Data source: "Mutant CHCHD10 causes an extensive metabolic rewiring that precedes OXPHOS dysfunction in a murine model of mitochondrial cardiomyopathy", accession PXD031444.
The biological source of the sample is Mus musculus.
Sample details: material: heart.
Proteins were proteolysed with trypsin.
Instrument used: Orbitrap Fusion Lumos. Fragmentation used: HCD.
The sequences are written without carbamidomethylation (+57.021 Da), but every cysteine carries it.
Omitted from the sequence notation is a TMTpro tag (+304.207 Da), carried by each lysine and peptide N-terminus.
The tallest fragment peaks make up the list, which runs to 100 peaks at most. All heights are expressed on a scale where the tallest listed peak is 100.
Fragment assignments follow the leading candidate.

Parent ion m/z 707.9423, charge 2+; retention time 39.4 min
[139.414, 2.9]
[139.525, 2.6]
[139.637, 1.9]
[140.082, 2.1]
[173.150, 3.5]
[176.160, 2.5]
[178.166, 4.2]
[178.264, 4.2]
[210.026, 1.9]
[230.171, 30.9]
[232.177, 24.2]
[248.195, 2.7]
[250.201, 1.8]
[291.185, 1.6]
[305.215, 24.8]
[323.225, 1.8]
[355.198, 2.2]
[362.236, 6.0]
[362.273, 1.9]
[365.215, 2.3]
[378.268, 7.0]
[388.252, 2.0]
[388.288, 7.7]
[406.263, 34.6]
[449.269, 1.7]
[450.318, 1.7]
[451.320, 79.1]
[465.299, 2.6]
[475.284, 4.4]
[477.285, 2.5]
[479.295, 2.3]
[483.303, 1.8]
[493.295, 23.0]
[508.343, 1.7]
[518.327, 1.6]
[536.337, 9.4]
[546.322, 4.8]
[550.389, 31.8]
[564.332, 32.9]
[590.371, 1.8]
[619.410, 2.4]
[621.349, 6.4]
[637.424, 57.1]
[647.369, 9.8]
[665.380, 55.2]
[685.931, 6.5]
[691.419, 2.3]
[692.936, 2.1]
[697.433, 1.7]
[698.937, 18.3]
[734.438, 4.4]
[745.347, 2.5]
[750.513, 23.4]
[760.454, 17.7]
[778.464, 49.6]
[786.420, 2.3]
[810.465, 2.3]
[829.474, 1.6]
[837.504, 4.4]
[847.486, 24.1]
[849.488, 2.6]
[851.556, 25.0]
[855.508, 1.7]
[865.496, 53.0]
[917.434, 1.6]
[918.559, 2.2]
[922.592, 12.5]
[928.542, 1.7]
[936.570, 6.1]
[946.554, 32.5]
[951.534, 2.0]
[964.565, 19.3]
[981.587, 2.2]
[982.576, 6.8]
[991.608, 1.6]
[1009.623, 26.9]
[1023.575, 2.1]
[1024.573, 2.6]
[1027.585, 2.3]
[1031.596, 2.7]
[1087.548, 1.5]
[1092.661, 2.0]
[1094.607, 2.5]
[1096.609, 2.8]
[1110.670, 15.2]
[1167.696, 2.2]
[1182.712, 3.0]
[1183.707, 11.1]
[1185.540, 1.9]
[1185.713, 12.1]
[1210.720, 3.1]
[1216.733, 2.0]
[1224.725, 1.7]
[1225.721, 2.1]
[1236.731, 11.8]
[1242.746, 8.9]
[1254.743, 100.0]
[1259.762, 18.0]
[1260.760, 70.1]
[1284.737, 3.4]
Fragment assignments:
305.215  cleaved tag
378.268  a(1)
406.263  b(1)
451.320  y(1)
465.299  a(2)
475.284  b(2)-H2O
493.295  b(2)
536.337  a(3)
546.322  b(3)-H2O
550.389  y(2)
564.332  b(3)
619.410  y(3)-H2O
637.424  y(3)
647.369  b(4)-H2O
665.380  b(4)
698.937  p-H2O(2+)
750.513  y(4)
760.454  b(5)-H2O
778.464  b(5)
837.504  a(6)
847.486  b(6)-H2O
851.556  y(5)
865.496  b(6)
922.592  y(6)
936.570  a(7)
946.554  b(7)-H2O
964.565  b(7)
991.608  y(7)-H2O
1009.623  y(7)
Sequence: TSATLSVK
P(correct): 0.99
PTMs: only the fixed ones | Monoisotopic mass: 1413.8688 Da | Precursor mass error: +0.9 ppm | Explained intensity: 60% | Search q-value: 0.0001 | Source protein: Obscurin (Obscn, A2AAJ9) | Taxon: Mus musculus | Observed mass: 1413.870 Da | Order not fixed by the main ion series: none